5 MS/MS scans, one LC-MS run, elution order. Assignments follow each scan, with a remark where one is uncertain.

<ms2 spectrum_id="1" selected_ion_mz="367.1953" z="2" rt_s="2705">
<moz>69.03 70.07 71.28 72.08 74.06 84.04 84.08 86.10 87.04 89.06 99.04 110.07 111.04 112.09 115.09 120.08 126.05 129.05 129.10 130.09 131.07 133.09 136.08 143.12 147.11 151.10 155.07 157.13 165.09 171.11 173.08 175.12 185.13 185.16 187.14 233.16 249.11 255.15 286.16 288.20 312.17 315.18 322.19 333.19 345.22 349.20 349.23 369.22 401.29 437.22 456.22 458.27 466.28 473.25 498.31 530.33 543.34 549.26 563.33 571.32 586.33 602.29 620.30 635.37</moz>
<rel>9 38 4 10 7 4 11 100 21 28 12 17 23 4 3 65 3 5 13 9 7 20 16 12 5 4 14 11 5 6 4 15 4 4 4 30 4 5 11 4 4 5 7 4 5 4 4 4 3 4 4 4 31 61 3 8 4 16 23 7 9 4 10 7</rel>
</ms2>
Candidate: IASEASR
Est. probability: 50%
Could also be: none in contention
Fragment assignments: 84.04 immonium E-H2O, 86.10 immonium L/I, 112.09 immonium R-NH3, 157.13 a2, 175.12 y1, 185.13 b2, 315.18 y3-H2O, 333.19 y3, 549.26 y5, 602.29 y6-H2O, 620.30 y6

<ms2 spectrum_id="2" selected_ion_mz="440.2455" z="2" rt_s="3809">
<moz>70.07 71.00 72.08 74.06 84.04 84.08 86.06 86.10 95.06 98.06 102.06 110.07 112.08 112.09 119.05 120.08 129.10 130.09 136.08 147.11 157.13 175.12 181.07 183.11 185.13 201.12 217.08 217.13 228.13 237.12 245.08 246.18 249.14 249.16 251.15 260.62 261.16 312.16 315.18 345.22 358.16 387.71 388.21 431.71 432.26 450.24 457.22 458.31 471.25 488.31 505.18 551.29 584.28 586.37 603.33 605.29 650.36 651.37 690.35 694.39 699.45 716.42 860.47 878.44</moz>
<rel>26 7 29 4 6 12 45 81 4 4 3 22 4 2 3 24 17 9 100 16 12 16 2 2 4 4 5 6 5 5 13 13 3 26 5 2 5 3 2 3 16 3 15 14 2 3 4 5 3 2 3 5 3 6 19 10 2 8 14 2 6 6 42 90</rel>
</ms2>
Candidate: YLDEIVK
Est. probability: 85%
Could also be: none in contention
Mods: none; Molecular formula: C41H66N8O13; Intensity explained: 43%; Bonds covered: 5 of 6; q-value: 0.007; Source protein: Nucleoprotein TPR (TPR, P12270); Location: 422-428
Fragment assignments: 72.08 immonium V, 84.04 immonium E-H2O, 84.08 immonium K-NH3, 86.10 immonium L/I, 102.06 immonium E, 129.10 y1-H2O, 130.09 y1-NH3, 136.08 immonium Y, 147.11 y1, 246.18 y2, 249.16 a2, 358.16 internal LDE, 471.25 internal LDEI, 488.31 y4, 603.33 y5, 716.42 y6

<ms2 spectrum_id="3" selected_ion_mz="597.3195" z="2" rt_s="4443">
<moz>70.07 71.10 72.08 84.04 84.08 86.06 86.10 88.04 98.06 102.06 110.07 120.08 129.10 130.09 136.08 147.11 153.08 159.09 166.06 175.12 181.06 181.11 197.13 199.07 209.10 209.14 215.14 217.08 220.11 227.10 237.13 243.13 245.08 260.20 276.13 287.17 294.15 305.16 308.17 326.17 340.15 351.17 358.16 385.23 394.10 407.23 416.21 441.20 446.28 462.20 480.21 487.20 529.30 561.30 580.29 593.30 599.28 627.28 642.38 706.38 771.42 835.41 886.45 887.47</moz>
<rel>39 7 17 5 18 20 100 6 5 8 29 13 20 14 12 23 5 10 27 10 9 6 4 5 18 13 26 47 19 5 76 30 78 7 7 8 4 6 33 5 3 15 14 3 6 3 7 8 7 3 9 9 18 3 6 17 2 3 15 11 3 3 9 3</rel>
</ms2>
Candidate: VHAPEVDWIK
Est. probability: 99%
Could also be: none in contention
Mods: none; Molecular formula: C56H84N14O15; Intensity explained: 46%; Bonds covered: 6 of 9; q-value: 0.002; Source protein: Retrotransposon-like protein 1 (RTL1, A6NKG5); Location: 511-520
Fragment assignments: 70.07 immonium P, 72.08 immonium V, 84.04 immonium E-H2O, 84.08 immonium K-NH3, 86.10 immonium L/I, 88.04 immonium D, 102.06 immonium E, 110.07 immonium H, 129.10 y1-H2O, 130.09 y1-NH3, 147.11 y1, 159.09 immonium W, 209.14 a2, 237.13 b2, 260.20 y2, 308.17 b3, 326.17 internal PEV, 441.20 internal PEVD, 446.28 y3, 561.30 y4, 627.28 internal PEVDW

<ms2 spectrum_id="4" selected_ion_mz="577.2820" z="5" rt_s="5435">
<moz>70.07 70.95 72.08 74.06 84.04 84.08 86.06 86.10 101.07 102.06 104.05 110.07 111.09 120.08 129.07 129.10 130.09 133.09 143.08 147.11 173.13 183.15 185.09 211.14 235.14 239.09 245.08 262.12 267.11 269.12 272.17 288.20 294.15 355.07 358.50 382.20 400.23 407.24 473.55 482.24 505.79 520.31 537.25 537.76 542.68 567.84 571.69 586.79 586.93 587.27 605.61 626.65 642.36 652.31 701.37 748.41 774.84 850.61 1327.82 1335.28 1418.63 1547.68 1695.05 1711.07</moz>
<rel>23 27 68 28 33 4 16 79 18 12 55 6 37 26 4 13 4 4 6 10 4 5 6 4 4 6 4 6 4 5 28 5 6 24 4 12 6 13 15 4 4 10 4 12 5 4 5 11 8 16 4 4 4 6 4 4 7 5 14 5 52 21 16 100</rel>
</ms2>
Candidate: HEHHPLHGQVMDEQTMVQDILLM[+15.9949]K
Est. probability: 90%
Could also be: none in contention
Mods: oxidation on M23; Molecular formula: C123H196N36O38S3; Intensity explained: 54%; Bonds covered: 11 of 23; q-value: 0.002; Source protein: Beta-galactosidase (lacZ, P00722); Location: 358-381
Fragment assignments: 70.07 immonium P, 72.08 immonium V, 74.06 y1²⁺, 84.04 immonium E-H2O, 84.08 immonium K-NH3, 86.10 immonium L/I, 101.07 immonium Q, 102.06 immonium E, 104.05 immonium M, 110.07 immonium H, 129.10 y1-H2O, 130.09 y1-NH3, 147.11 y1, 183.15 internal PL-CO, 211.14 internal PL, 245.08 internal DE, 267.11 b2, 294.15 y2, 358.50 b9³⁺, 407.24 y3, 473.55 b12³⁺, 520.31 y4, 537.25 b9²⁺, 586.79 b10²⁺, 652.31 b11²⁺, 748.41 y6, 1418.63 b12, 1547.68 b13

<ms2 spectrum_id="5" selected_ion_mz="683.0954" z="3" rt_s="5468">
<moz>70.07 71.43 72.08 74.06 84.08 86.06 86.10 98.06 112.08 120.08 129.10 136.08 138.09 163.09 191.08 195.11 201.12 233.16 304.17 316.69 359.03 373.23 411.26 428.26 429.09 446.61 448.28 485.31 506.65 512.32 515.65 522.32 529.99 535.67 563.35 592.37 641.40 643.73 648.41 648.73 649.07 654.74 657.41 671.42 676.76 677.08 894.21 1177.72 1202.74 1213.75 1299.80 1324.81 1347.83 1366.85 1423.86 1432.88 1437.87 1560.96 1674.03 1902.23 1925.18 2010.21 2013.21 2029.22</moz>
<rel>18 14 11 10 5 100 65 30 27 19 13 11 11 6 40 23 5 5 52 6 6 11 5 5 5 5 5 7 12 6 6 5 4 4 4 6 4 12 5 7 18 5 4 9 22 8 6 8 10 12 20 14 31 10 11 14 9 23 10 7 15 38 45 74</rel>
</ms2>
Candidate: unidentified

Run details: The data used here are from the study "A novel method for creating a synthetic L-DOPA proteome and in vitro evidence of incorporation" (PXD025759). The biological source of the sample is Homo sapiens. SH-SY5Y pellets lysed in urea/thiourea/C7BzO, reduced (TCEP), acrylamide-alkylated, trypsin digested, C18 cleaned; pooled digest reacted with tyrosinase (borate, ascorbate, hydroxylamine, 30 °C 4 h), 3 kDa filtered; nanoLC C18 140 min, Q Exactive Plus DDA top12. Sample details: strain: SH-SY5Y; material: cell lysate tryptic digest (pooled, untreated cells); treatment: tyrosinase conversion; dose: tyrosinase:peptide 10:1. Proteins were subjected to digestion with trypsin.